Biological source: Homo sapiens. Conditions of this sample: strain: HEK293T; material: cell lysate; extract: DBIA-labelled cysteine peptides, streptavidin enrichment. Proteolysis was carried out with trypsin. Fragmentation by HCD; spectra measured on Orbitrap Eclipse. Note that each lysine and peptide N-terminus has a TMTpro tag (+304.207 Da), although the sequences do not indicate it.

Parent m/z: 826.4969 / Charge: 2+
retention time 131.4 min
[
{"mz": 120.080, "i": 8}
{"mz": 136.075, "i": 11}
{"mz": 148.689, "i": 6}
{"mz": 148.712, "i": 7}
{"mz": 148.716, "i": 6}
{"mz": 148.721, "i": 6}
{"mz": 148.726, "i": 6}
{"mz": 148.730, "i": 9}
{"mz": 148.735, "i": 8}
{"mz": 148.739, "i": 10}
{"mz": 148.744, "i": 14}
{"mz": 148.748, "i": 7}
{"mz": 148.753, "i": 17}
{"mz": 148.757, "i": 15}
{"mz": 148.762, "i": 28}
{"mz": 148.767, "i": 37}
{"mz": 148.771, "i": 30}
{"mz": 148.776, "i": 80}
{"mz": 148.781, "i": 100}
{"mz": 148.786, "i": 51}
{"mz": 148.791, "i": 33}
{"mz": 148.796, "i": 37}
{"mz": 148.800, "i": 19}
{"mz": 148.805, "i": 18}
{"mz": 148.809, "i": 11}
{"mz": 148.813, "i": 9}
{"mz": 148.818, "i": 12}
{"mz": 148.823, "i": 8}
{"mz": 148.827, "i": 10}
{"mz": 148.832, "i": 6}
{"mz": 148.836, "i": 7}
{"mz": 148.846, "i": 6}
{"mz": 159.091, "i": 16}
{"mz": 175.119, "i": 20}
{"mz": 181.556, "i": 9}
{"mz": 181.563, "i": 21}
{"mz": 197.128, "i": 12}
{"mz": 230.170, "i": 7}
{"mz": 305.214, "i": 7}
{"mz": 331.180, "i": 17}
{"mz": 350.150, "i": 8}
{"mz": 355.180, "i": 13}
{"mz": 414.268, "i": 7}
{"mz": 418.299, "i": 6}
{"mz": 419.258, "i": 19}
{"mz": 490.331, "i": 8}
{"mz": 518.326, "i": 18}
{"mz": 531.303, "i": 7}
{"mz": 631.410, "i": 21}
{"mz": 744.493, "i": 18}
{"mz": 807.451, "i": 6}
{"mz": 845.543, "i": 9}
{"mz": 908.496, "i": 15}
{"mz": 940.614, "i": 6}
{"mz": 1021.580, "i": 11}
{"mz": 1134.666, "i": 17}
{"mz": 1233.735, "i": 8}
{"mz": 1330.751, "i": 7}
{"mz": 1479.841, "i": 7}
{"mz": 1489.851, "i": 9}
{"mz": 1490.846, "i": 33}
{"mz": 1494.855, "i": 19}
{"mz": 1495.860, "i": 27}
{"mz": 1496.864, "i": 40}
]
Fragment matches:
  175.12 y1
  531.30 y4
  807.45 y6
  908.50 y7
  1021.58 y8
  1134.67 y9
  1233.74 y10
  419.26 b1
  518.33 b2
  631.41 b3
  744.49 b4
  845.54 b5
  940.61 b6-H2O
  490.33 a2
  136.08 immonium Y
  159.09 immonium W
  305.21 intact tag
Suggested sequence: NVLITLYWLGR (confidence 99%)
Elemental formula: C73[13C]7H127N17[15N]2O18 | Precursor mass error: +0.6 ppm | Bonds covered: 7 of 10 | From protein: LIM domain only protein 7 (LMO7, Q8WWI1) | Location: 168-178 | Neutral mass: 1650.979 Da | Residues the ladder does not order: L6-Y7, W8-G10